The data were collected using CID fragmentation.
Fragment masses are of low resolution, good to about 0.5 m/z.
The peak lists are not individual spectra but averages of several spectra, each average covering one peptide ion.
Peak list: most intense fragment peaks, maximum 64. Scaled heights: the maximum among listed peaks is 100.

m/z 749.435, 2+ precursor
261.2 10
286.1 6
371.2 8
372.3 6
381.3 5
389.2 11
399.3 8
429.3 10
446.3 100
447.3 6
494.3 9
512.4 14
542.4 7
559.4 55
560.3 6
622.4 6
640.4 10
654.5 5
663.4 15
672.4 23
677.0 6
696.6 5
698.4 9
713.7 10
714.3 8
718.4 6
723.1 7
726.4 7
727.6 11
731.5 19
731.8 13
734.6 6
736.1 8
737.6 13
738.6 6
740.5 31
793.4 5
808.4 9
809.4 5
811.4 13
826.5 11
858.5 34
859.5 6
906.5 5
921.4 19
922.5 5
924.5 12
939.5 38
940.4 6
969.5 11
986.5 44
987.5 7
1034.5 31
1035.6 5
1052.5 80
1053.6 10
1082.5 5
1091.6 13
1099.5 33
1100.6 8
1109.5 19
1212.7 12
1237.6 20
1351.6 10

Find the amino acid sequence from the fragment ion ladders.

The precursor, m/z 749.435 with charge state 2+, has neutral mass 1496.855 Da.

In the y series, reading runs from the C-terminus and begins at water plus a proton (19.018):
y2 261.2: +242.2 = a gap that could be E + L/I, or K/Q + N
y3 389.2: +128.0 = K/Q
y4 446.3: +57.1 = G
y5 559.4: +113.1 = L/I
y6 672.4: +113.0 = L/I
y? 858.5: +186.1 = a gap that could be W, or A + D, or E + G, or S + V
y? 986.5: +128.0 = K/Q
y? 1099.5: +113.0 = L/I
y? 1212.7: +113.2 = L/I
From the last y ion up to MH+: 285.2 = a gap that could be E + R, or V + W

b series, reading in from the N-terminus, initial value a proton (1.007):
b? 286.1: +285.1 = a gap that could be E + R, or V + W
b? 399.3: +113.2 = L/I
b? 512.4: +113.1 = L/I
b? 640.4: +128.0 = K/Q
b? 826.5: +186.1 = a gap that could be W, or A + D, or E + G, or S + V
b? 939.5: +113.0 = L/I
b? 1052.5: +113.0 = L/I
b? 1109.5: +57.0 = G
b? 1237.6: +128.1 = K/Q
b? 1351.6: +114.0 = N
MH+ minus water minus the last b ion: 128.3 = K/Q

That gives <gap 285.1>LL(K/Q)<gap 186.1>LLG(K/Q)N(K/Q); these steps do not settle the rest. Leu and Ile weigh the same, so both are written L.

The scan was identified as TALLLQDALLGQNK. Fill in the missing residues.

285.1 = TAL (calculated 285.169)
186.1 = DA (calculated 186.064)
The peptide's calculated mass is 1496.856 Da.

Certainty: 99%
Peak identities: y4+ 446.3 | b10+ 1052.5 | y5+ 559.4 | y9+ 986.5 | b9+ 939.5 | y8+ 858.5 | y10+ 1099.5 | b10-H2O+ 1034.5 | precursor-H2O++ 740.5 | y6+ 672.4 | b12+ 1237.6 | b11+ 1109.5 | b9-H2O+ 921.4 | y12++ 663.4 | b5+ 512.4 | b11-H2O+ 1091.6 | y11+ 1212.7 | b8+ 826.5 | y3+ 389.2 | y9-NH3+ 969.5 | y4-NH3+ 429.3 | y2+ 261.2 | b10+ 13C 1053.6 | b13+ 1351.6 | b6+ 640.4 | b5-H2O+ 494.3 | b8-H2O+ 808.4 | b4+ 399.3 | y10+ 13C 1100.6 | y9+ 13C 987.5 | y5-NH3+ 542.4 | y7-NH3+ 726.4 | b6-H2O+ 622.4 | y4+ 13C 447.3 | b9+ 13C 940.4 | b3+ 286.1 | y8+ 13C 859.5 | y5+ 13C 560.3 | b4-H2O+ 381.3 | y10-NH3+ 1082.5